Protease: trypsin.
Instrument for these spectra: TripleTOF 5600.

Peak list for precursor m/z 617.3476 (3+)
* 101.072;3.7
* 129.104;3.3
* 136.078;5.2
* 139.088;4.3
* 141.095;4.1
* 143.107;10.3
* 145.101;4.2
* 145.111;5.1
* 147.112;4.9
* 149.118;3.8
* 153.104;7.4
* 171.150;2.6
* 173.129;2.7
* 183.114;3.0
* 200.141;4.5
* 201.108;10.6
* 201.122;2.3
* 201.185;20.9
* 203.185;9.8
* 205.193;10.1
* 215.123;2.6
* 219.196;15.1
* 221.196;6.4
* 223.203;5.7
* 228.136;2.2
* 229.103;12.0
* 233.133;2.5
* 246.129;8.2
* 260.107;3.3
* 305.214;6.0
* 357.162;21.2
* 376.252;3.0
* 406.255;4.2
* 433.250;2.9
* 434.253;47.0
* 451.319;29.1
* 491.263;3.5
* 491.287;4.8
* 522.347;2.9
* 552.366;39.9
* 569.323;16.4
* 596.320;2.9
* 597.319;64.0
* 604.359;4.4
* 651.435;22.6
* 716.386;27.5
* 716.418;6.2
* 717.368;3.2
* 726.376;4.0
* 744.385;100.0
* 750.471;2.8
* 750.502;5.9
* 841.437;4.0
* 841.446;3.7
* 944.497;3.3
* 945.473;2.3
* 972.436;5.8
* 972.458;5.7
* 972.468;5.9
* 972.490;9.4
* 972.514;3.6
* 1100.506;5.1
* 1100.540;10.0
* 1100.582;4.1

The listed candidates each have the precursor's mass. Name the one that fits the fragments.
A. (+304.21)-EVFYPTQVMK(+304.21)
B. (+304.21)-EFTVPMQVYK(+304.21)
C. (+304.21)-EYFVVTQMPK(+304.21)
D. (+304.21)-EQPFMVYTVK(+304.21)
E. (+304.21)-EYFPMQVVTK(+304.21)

Answer: E ((+304.21)-EYFPMQVVTK(+304.21)).

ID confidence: 99%
Peaks accounted for:
101.072  imm(Q)
136.078  imm(Y)
173.129  int VT-CO
183.114  int VT-H2O
200.141  int QV-CO
201.108  int PM-CO
201.122  int VT
228.136  int QV
229.103  int PM
260.107  int MQ
305.214  cleaved tag
357.162  int PMQ
406.255  a1
434.253  b1
451.319  y1
552.366  y2
569.323  a2
597.319  b2
651.435  y3
716.386  a3
726.376  b3-H2O
744.385  b3
750.502  y4
841.437  b4
972.490  b5
1100.540  b6